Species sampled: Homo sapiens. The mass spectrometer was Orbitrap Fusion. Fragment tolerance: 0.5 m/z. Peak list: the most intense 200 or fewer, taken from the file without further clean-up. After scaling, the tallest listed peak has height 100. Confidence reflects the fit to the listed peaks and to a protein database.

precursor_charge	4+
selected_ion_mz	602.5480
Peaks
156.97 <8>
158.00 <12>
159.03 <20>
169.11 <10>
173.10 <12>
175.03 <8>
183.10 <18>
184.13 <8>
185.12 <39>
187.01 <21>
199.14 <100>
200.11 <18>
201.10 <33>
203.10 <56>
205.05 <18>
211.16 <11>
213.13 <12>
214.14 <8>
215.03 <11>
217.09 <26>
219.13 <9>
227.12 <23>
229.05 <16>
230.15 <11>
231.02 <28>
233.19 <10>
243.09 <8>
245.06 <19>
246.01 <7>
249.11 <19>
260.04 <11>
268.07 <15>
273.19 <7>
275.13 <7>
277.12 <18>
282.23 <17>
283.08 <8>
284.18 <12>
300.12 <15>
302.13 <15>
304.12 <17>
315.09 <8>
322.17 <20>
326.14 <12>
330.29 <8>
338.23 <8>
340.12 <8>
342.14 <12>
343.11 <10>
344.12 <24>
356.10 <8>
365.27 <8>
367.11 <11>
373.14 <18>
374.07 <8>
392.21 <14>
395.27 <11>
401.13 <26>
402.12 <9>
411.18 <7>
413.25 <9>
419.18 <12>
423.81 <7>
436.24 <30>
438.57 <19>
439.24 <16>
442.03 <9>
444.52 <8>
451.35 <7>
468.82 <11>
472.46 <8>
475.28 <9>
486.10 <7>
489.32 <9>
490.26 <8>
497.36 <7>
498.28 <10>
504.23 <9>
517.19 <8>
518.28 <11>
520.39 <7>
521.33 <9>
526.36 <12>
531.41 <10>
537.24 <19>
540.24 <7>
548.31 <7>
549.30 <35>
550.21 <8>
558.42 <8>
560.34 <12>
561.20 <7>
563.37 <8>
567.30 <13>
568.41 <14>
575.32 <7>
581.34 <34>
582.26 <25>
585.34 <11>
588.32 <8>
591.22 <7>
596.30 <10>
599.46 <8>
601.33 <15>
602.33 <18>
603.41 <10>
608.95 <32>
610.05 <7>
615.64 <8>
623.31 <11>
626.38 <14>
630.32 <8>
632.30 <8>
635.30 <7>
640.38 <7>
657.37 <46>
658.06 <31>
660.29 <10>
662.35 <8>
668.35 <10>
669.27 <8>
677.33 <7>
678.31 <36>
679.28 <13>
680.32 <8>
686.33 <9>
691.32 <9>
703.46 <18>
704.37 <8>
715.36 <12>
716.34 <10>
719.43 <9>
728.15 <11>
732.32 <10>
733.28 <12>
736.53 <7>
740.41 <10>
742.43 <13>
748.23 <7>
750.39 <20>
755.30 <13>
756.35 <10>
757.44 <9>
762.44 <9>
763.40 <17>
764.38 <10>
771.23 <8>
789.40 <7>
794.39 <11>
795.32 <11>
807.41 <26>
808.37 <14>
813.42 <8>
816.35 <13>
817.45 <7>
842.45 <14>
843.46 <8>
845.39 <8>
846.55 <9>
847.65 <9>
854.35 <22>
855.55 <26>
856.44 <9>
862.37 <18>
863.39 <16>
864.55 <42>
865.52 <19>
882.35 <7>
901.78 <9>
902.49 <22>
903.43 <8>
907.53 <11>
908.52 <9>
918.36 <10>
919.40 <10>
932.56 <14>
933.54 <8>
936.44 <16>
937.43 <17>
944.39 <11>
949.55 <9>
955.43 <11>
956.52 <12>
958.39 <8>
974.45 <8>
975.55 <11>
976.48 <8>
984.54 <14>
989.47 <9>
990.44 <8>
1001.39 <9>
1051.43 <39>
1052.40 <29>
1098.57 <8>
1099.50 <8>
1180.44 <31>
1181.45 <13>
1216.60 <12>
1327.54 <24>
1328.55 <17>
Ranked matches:
1) LIDAMK[Label:13C(6)15N(2)]PFGVFEDEEELNHR[Label:13C(6)15N(4)], probability 99%
Molecular formula: C94[13C]12H161N21[15N]6O34S
Precursor error: -0.7 ppm
Explained intensity: 24%
Protein: Poly(A) polymerase gamma (PAPOLG, Q9BWT3)
Organism: Homo sapiens
Precursor neutral mass: 2406.163 Da
Assignments: y1 (185.12), y2 (322.17), y3 (436.24), y4 (549.30), y4^2+ (275.13), y5 (678.31), y6 (807.41), y7 (936.44), y8 (1051.43), y9 (1180.44), y10 (1327.54), y12^2+ (742.43), y14^2+ (864.55), y15^2+ (932.56), b2 (227.12), b3 (342.14), b4 (413.25), b13^2+ (736.53), y2-H2O (304.12), y3-NH3 (419.18), y6-H2O (789.40), y7-H2O (918.36), b6-H2O (662.35), a2 (199.14), y4 iso1 (550.21), y5 iso1 (679.28), y6 iso1 (808.37), y8 iso1 (1052.40), y9 iso1 (1181.45), y10 iso1 (1328.55)